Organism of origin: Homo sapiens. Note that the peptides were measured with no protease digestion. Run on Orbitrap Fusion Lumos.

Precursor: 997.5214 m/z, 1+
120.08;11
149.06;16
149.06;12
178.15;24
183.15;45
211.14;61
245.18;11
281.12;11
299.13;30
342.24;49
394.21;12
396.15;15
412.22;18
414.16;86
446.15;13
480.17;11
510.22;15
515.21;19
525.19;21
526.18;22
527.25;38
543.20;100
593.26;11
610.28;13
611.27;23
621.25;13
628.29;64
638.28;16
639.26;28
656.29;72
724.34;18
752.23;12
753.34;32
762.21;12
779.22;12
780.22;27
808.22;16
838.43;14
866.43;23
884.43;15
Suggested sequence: LPSNDEPIL (almost certain)
Formula: C44H72N10O16
Mass error: +1.4 ppm
Share of listed intensity explained: 71%
Bonds covered: 7 of 8
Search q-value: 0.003
Neutral mass: 996.514 Da
Residues the ladder does not order: S3-N4
Ions assigned:
183.15	a2
211.14	b2
245.18	y2
281.12	int PSN-H2O
299.13	int PSN
342.24	y3
394.21	b4-H2O
412.22	b4
414.16	int PSND
446.15	int SNDE
510.22	b5-NH3
527.25	b5
543.20	int PSNDE
628.29	a6
638.28	b6-H2O
639.26	b6-NH3
656.29	b6
753.34	b7
838.43	a8
866.43	b8
884.43	y8